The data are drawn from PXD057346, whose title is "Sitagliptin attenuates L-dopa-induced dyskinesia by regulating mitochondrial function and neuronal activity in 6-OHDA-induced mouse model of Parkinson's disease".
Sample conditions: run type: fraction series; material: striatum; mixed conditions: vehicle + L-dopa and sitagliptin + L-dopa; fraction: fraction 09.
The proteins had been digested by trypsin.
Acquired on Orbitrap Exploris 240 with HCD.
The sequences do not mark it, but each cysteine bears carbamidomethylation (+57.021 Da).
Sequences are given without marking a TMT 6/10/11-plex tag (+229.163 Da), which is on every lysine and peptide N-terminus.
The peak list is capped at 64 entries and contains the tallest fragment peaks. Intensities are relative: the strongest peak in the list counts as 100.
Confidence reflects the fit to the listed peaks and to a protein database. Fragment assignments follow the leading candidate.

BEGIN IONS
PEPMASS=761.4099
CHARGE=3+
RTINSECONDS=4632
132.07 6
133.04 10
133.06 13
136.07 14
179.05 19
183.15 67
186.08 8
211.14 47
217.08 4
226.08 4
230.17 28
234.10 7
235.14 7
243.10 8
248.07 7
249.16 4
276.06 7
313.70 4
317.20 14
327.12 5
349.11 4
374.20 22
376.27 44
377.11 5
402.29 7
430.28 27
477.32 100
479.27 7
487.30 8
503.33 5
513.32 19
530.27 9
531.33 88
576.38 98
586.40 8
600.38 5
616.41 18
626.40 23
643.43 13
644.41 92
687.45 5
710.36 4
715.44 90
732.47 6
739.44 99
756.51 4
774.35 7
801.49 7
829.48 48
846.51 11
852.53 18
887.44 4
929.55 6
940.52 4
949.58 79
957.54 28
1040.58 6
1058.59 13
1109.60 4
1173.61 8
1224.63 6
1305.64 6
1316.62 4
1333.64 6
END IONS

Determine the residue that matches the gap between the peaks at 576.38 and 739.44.
A residue mass of 163.06, that of tyrosine (Y), matches the observed gap of 163.06.

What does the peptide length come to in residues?
Its length is 16 residues.

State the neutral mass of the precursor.
Applying (m/z − 1.00728) × 3 yields 2281.208 Da.

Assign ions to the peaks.
imm(C(cam)) 133.04; imm(Y) 136.07; int(PL-CO) 183.15; int(AN) 186.08; int(PL) 211.14; int(TN(+0.98)) 217.08; intact tag 230.17; int(NQ) 243.10; int(N(+0.98)C-CO) 248.07; int(N(+0.98)C) 276.06; b1 317.20; int(PLY) 374.20; y1 376.27; int(TN(+0.98)C) 377.11; a2 402.29; b2 430.28; y2 477.32; a3 503.33; b3-H2O 513.32; b3 531.33; y3 576.38; a4 616.41; b4-H2O 626.40; b4 644.41; a5 687.45; b5 715.44; y4 739.44; a6 801.49; b6 829.48; y5 852.53; a7 929.55; b7-NH3 940.52; y6 949.58; b7 957.54; b8-H2O 1040.58; b8 1058.59; y7 1109.60; b9 1173.61; y8 1224.63; a10 1305.64; b10-NH3 1316.62; b10 1333.64

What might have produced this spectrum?
SITIANQTN(+0.98)CPLYVTK, probability 99%

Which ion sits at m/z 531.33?
The ion b3 accounts for m/z 531.33: the first 3 residues (SIT), charge 1+.

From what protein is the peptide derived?
Dihydropyrimidinase-related protein 2 (Dpysl2, O08553), residues 239 to 254.

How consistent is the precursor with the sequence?
The computed m/z is 761.4204; the error is therefore -13.8 ppm.